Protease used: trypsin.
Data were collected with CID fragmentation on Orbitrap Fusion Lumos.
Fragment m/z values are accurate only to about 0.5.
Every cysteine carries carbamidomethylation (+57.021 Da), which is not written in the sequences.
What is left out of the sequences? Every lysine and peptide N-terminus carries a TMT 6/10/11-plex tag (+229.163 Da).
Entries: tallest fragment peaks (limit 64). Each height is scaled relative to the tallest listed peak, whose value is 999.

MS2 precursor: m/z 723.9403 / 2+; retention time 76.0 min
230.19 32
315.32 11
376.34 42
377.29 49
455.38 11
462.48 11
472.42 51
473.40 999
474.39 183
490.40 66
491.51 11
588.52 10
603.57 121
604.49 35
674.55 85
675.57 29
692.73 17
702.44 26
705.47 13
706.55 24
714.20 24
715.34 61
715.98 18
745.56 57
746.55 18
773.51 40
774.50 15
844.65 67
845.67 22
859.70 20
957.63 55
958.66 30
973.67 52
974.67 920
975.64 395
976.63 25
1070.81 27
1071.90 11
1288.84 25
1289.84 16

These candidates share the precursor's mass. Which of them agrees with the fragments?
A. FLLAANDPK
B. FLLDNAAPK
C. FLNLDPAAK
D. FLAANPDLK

A; FLLAANDPK. b and y ions that find a matching peak: 15 for A, 10 for B, 7 for C and 9 for D.

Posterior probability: 0.99
Assignments: y1 = 376.34 | b1 = 377.29 | y2-H2O = 455.38 | a2 = 462.48 | b2-H2O = 472.42 | y2 = 473.40 | y2 iso1 = 474.39 | b2 = 490.40 | b2 iso1 = 491.51 | y3 = 588.52 | b3 = 603.57 | b3 iso1 = 604.49 | b4 = 674.55 | b4 iso1 = 675.57 | y4 = 702.44 | b5 = 745.56 | b5 iso1 = 746.55 | y5 = 773.51 | y5 iso1 = 774.50 | y6 = 844.65 | y6 iso1 = 845.67 | b6 = 859.70 | b7 = 974.67 | b7 iso1 = 975.64 | y8 = 1070.81 | y8 iso1 = 1071.90